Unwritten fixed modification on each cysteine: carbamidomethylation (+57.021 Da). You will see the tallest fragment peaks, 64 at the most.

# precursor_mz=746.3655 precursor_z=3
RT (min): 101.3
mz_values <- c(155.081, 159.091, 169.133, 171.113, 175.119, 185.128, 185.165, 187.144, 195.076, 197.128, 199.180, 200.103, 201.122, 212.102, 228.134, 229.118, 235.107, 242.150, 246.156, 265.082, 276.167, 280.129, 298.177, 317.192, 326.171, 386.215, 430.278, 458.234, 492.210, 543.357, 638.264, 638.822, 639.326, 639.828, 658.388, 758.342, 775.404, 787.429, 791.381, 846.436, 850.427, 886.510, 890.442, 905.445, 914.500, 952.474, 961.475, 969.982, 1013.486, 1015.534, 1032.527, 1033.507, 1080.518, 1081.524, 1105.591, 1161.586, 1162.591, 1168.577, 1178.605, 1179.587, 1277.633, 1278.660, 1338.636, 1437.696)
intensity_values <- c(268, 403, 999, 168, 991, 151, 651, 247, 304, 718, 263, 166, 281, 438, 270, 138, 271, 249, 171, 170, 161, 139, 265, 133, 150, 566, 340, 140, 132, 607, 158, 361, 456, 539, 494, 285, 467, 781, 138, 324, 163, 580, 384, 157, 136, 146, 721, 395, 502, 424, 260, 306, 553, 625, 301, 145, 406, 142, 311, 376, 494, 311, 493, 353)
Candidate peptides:
1. NPSGGIHHVCYEVEDIIAAR [99%]
Calculated mass: 2236.0695 Da
Precursor mass error: +2.3 ppm
Share of listed intensity explained: 37%
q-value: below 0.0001
From protein: methylmalonyl-CoA epimerase (SPO0932, Q5LUX0)
Protein positions: 74-93
Species: Ruegeria pomeroyi
Measured neutral mass: 2236.075 Da
Fragment annotation: 175.119 is y1 | 195.076 is b2-NH3 | 212.102 is b2 | 228.134 is int GGI | 246.156 is y2 | 317.192 is y3 | 430.278 is y4 | 543.357 is y5 | 658.388 is y6 | 787.429 is y7 | 886.510 is y8 | 961.475 is y17-NH3 2+ | 969.982 is y17 2+ | 1013.486 is y18 2+ | 1015.534 is y9 | 1161.586 is y10-NH3 | 1178.605 is y10 | 1338.636 is y11 | 1437.696 is y12

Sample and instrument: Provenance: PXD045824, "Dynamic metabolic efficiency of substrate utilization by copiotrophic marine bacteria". The study covers Alteromonas macleodii and Ruegeria pomeroyi DSS-3. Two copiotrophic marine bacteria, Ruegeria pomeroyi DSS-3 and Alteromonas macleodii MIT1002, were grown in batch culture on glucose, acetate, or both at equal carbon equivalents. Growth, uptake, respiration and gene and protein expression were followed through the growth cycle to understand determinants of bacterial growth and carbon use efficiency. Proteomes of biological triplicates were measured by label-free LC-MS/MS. Sample conditions: strain: DSS-3; material: cells; medium: acetate. Proteins were proteolysed with trypsin. Tandem mass spectra were obtained on Orbitrap Fusion.